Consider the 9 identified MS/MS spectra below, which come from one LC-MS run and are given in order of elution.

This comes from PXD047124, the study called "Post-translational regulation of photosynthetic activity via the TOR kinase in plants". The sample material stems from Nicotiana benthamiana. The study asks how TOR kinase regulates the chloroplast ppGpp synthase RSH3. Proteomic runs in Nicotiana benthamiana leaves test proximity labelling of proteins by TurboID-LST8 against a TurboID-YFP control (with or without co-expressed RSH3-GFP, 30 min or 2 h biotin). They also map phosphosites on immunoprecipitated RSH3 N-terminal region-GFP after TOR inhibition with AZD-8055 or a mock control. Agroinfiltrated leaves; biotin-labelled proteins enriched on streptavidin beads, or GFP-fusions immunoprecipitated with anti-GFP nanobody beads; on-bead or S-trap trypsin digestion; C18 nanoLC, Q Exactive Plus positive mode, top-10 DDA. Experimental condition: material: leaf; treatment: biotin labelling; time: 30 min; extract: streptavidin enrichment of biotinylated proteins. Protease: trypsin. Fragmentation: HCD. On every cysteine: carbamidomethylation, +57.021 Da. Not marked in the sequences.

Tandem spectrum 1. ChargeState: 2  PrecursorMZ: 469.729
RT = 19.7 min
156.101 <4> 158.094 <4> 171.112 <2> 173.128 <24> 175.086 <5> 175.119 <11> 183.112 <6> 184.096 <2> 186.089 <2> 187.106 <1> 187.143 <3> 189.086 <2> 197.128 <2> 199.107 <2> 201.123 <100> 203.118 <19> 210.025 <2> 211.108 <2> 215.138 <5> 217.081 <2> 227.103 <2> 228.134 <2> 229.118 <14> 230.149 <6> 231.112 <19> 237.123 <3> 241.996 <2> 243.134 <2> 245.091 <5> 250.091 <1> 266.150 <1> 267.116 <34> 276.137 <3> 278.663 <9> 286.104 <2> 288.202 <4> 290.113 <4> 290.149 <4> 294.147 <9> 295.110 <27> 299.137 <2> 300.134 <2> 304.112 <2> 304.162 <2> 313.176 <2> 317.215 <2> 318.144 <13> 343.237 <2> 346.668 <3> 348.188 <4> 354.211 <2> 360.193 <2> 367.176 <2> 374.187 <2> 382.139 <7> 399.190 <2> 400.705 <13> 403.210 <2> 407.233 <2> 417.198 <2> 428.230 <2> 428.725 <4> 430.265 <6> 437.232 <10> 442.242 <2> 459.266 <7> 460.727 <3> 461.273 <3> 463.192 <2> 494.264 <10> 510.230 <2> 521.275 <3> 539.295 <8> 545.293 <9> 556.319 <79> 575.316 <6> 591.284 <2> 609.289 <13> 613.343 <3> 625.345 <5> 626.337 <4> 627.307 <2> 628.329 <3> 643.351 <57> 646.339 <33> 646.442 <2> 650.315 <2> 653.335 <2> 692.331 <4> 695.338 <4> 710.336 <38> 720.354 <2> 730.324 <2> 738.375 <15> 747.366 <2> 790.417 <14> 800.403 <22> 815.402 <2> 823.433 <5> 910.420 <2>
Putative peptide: DLTDSLM[Oxidation]K
How sure: high
Theoretical neutral mass: 937.4426 Da | Explained intensity: 33%
Peaks accounted for:
- a2, 201.123
- b2-18, 211.108
- b2, 229.118
- y2-64, 230.149
- y2-18, 276.137
- internal TDS-18, 286.104
- y2, 294.147
- internal TDS, 304.112
- y6-18^2+, 346.668
- y7-18^2+, 403.210
- y3, 407.233
- internal LTDS, 417.198
- y4-64, 430.265
- precursor-18^2+, 460.727
- y4, 494.264
- y5-64, 545.293
- y5-18, 591.284
- y5, 609.289
- y6-64, 646.339
- y6-18, 692.331
- y6, 710.336
Probably co-isolated: SLYNLGGSK/2 at m/z 469.75, with y4 348.188, y5 461.273, y6 575.316, y7 738.375

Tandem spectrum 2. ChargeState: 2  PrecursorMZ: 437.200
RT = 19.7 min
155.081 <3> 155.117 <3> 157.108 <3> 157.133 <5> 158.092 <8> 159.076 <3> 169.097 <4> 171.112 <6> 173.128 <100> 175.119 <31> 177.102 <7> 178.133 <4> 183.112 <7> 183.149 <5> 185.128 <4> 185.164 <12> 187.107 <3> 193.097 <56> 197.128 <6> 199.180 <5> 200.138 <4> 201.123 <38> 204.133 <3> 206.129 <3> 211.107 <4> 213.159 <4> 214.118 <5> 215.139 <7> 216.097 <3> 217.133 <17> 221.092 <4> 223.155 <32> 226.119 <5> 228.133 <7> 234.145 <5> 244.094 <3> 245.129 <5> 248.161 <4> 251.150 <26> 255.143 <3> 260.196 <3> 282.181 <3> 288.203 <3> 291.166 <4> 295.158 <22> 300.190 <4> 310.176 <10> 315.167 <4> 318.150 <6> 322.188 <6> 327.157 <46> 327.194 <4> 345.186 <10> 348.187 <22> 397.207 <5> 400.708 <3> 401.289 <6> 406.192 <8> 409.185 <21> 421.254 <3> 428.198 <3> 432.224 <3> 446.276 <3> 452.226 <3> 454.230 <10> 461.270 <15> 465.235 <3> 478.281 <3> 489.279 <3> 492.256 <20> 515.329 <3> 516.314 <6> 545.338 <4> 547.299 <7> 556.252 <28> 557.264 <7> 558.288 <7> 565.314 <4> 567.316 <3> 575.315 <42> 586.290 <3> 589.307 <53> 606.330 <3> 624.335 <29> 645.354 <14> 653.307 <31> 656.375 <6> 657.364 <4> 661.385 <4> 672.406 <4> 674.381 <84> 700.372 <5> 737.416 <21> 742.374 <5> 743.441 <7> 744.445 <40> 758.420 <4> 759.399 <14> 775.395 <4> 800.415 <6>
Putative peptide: GYPFSM[Oxidation]R
How sure: fairly high
Theoretical neutral mass: 872.3851 Da | Explained intensity: 29%
Peaks accounted for:
- y1-18, 157.108
- y1-17, 158.092
- y1, 175.119
- a2, 193.097
- b2, 221.092
- y5-64^2+, 295.158
- y5^2+, 327.157
- y3-64, 345.186
- y3, 409.185
- precursor-18^2+, 428.198
- y4-64, 492.256
- y4, 556.252
- y5-64, 589.307
- y5, 653.307
Probably co-isolated: HLGIGSYK/2 at m/z 437.74, with b2 251.150, y2 310.176, y3 397.207, b4 421.254, y4 454.230, y5 567.316, y6 624.335, y7 737.416

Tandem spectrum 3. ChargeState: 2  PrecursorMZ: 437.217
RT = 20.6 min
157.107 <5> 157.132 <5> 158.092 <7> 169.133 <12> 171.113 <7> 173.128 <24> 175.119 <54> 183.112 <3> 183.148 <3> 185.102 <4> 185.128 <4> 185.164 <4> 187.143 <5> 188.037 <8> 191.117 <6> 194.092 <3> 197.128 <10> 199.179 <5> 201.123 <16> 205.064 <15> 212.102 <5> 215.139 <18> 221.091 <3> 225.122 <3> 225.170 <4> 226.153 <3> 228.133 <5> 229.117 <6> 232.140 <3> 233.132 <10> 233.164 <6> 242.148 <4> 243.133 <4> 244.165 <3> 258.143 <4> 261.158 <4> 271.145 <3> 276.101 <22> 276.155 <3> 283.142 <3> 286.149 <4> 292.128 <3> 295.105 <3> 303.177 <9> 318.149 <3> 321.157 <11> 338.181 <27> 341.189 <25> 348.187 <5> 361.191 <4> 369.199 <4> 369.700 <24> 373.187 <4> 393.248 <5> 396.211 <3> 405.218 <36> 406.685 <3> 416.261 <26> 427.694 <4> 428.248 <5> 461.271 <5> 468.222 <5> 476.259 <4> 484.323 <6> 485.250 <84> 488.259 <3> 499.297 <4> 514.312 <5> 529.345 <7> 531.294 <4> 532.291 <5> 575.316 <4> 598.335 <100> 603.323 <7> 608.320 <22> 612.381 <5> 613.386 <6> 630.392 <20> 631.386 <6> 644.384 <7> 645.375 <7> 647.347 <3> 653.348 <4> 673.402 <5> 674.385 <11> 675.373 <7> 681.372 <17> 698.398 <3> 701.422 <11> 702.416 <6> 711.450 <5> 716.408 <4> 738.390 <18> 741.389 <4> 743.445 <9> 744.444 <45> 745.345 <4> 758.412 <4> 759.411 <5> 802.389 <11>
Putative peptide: AGM[Oxidation]IFYR
How sure: high
Theoretical neutral mass: 872.4215 Da | Explained intensity: 43%
Peaks accounted for:
- y1-18, 157.107
- y1-17, 158.092
- y1, 175.119
- b3-64, 212.102
- b3, 276.101
- internal GM[Oxidation]I, 318.149
- y2-17, 321.157
- y2, 338.181
- y5-64^2+, 341.189
- y5^2+, 373.187
- precursor-64^2+, 405.218
- y3-17, 468.222
- y3, 485.250
- y4, 598.335
- y5-64, 681.372
- y6-64, 738.390
- y6, 802.389

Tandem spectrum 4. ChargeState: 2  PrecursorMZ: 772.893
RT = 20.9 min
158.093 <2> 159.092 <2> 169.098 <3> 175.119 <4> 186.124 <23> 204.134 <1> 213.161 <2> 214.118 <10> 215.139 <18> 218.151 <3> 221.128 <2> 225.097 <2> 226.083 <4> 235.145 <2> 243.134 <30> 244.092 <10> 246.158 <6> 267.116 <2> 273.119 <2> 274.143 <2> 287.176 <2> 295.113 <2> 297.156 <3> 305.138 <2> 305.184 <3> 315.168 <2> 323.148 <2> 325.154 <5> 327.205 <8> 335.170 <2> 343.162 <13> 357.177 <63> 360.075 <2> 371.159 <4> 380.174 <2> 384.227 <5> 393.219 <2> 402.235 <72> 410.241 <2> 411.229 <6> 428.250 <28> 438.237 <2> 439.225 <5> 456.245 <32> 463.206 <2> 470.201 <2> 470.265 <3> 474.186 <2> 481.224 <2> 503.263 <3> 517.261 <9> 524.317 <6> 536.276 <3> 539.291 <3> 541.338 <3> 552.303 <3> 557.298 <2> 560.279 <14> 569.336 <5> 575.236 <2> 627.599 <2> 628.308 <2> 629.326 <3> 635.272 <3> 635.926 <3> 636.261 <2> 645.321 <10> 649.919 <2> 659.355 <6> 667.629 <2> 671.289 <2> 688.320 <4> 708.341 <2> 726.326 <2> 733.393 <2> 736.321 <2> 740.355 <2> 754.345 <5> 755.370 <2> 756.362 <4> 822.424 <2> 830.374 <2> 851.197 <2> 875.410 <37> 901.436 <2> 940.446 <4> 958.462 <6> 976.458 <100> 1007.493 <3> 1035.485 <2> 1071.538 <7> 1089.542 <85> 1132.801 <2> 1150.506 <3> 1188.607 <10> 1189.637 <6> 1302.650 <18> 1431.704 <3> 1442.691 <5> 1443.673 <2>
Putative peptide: IENVLTTEQDPSAK
How sure: high
Theoretical neutral mass: 1543.7730 Da | Explained intensity: 74%
Peaks accounted for:
- internal NV-28, 186.124
- internal VL, 213.161
- internal NV, 214.118
- a2, 215.139
- y2, 218.151
- internal EN-18, 226.083
- b2, 243.134
- internal EN, 244.092
- y3, 305.184
- internal NVL, 327.205
- internal ENV, 343.162
- b3, 357.177
- internal DPSA, 371.159
- y4-18, 384.227
- y4, 402.235
- a4, 428.250
- b4-18, 438.237
- b4, 456.245
- internal TEQD, 474.186
- y5, 517.261
- b5-17, 552.303
- y6, 645.321
- y8, 875.410
- y9, 976.458
- y10-18, 1071.538
- y10, 1089.542
- y11, 1188.607
- y12, 1302.650
- y13, 1431.704

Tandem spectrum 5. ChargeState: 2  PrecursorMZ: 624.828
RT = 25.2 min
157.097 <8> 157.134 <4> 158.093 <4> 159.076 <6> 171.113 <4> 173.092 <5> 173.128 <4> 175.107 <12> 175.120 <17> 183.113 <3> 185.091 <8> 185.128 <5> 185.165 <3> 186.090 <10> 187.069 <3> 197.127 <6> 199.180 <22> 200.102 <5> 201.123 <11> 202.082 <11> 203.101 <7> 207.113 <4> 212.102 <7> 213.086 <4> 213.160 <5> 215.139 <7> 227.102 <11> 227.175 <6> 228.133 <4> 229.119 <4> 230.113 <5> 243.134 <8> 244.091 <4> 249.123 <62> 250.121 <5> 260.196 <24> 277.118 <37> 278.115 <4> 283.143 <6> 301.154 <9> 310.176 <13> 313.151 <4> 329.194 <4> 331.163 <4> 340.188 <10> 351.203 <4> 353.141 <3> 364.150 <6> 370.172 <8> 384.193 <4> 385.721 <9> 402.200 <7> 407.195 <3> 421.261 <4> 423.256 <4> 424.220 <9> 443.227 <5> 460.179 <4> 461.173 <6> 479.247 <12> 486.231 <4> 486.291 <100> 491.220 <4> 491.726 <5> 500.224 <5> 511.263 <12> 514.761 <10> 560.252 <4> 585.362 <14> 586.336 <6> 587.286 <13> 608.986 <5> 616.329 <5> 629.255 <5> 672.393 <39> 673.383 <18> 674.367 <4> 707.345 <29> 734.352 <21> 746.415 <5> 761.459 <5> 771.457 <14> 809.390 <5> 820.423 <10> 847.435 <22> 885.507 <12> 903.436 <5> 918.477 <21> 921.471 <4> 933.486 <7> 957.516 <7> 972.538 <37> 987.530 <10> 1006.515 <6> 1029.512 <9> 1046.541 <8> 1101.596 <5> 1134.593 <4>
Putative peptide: FESNVSVPEIK
How sure: high
Theoretical neutral mass: 1247.6398 Da | Explained intensity: 37%
Peaks accounted for:
- a2, 249.123
- y2, 260.196
- b2, 277.118
- internal PEI, 340.188
- b3, 364.150
- b4-18, 460.179
- b4-17, 461.173
- y4, 486.291
- y5, 585.362
- y6, 672.393
- y7, 771.457
- y8, 885.507
- y9, 972.538

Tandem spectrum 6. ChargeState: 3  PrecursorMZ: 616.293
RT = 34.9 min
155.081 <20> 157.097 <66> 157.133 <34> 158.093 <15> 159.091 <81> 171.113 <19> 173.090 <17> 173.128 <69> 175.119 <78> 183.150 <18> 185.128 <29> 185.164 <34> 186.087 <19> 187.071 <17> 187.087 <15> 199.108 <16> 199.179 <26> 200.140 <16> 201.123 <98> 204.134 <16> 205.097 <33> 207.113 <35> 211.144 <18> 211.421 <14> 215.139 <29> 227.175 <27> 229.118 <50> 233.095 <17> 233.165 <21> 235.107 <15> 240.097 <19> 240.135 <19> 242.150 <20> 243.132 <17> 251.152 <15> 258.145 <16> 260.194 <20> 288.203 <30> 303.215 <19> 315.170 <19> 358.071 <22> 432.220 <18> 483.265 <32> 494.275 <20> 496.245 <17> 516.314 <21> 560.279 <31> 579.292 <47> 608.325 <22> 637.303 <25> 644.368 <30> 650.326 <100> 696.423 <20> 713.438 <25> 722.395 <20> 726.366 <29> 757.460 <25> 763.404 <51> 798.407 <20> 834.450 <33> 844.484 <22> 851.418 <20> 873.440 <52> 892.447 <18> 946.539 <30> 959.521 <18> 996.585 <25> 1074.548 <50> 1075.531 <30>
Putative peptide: SINAGDYEYAIAFQER
How sure: high
Theoretical neutral mass: 1845.8533 Da | Explained intensity: 26%
Peaks accounted for:
- y1-17, 158.093
- a2, 173.128
- y1, 175.119
- b2, 201.123
- b3, 315.170
- y3, 432.220
- y4, 579.292
- y5, 650.326
- y6, 763.404
- y7, 834.450

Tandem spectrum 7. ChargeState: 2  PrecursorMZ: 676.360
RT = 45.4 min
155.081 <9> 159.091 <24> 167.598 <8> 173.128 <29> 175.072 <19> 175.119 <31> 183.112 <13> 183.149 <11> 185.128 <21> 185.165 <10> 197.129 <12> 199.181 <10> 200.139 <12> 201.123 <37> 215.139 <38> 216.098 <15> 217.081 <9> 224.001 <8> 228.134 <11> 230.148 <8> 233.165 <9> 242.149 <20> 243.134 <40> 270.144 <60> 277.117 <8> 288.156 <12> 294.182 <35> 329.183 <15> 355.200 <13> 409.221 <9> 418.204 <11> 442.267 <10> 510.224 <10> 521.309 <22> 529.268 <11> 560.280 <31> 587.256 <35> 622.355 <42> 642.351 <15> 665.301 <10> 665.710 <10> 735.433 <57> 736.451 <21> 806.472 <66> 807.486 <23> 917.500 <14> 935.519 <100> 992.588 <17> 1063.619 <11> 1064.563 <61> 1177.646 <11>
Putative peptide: SSLEEALTNIFK
How sure: high
Theoretical neutral mass: 1350.7031 Da | Explained intensity: 66%
Peaks accounted for:
- internal SL-28, 173.128
- b2, 175.072
- internal SL-18, 183.112
- internal AL, 185.128
- internal LT-18, 197.129
- internal NI-28, 200.139
- internal SL, 201.123
- internal LT, 215.139
- internal TN, 216.098
- internal NI, 228.134
- internal LE, 243.134
- b3-18, 270.144
- b3, 288.156
- y2, 294.182
- internal LTN, 329.183
- internal LTNI, 442.267
- y4, 521.309
- y5, 622.355
- y6, 735.433
- y7, 806.472
- y8-18, 917.500
- y8, 935.519
- y9, 1064.563
- y10, 1177.646

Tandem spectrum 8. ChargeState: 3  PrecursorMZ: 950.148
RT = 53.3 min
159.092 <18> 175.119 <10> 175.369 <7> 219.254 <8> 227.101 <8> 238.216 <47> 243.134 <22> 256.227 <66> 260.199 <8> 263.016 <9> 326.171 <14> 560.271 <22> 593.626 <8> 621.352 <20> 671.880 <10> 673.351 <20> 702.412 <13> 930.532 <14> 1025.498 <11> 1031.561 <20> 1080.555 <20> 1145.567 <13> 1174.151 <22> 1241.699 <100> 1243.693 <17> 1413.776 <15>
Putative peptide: FSPEVLSSAQNAGM[Oxidation]ATPLTEVIDDVLK
How sure: fairly high
Theoretical neutral mass: 2847.4212 Da | Explained intensity: 49%
Peaks accounted for:
- internal PE, 227.101
- y2, 260.199
- internal PEV, 326.171
- b5, 560.271
- y11^2+, 621.352
- y12^2+, 671.880
- b6, 673.351
- y6, 702.412
- y8, 930.532
- y9, 1031.561
- y11, 1241.699
- y13, 1413.776

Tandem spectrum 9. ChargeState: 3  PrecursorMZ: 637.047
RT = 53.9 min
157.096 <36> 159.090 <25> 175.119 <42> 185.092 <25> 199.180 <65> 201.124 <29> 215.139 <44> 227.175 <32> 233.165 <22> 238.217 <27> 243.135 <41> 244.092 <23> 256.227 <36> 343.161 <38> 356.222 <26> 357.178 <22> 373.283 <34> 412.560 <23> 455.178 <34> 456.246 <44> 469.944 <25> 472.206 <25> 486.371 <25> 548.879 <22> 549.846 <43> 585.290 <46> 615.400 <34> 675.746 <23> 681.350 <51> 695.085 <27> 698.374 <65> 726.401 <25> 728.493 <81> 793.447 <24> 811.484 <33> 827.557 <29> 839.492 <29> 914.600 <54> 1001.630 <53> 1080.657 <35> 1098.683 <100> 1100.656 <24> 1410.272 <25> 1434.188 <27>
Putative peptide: ILENVEIPSSVLELLIK
How sure: high
Theoretical neutral mass: 1908.1183 Da | Explained intensity: 66%
Peaks accounted for:
- internal PS-28, 157.096
- internal PS, 185.092
- a2, 199.180
- internal LE-28, 215.139
- b2, 227.175
- internal LE, 243.135
- internal EN, 244.092
- internal ENV, 343.161
- b3, 356.222
- internal LEN, 357.178
- y3, 373.283
- internal LENV, 456.246
- internal ENVE, 472.206
- y4, 486.371
- y10^2+, 549.846
- y5, 615.400
- b6-17, 681.350
- b6, 698.374
- y6, 728.493
- b7-18, 793.447
- y7, 827.557
- y8, 914.600
- y9, 1001.630
- y10-18, 1080.657
- y10, 1098.683